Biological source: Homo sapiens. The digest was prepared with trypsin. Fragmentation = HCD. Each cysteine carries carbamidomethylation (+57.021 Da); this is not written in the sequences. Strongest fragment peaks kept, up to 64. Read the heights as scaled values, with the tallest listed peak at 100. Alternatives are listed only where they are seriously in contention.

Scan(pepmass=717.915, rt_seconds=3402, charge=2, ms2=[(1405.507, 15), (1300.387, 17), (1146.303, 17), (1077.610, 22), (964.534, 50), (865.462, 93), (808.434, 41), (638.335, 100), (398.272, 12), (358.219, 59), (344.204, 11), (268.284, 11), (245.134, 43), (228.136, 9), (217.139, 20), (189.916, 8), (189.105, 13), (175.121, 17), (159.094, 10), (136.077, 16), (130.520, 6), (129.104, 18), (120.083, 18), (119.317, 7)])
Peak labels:
175.12 y_1
638.34 y_6
808.43 y_8
865.46 y_9
964.53 y_10
1077.61 y_11
245.13 b_2
358.22 b_3
217.14 a_2
228.14 internal-GGL
First choice: MLLLVGGLPPGPDR
P(correct): 0.99
Calculated monoisotopic mass: 1433.8065 Da
Intensity explained: 72%
Bonds covered: 7 of 13
Organism: Homo sapiens
Neutral mass: 1433.815 Da
Order taken from the database: M1-L2, G7-L8, P9-D13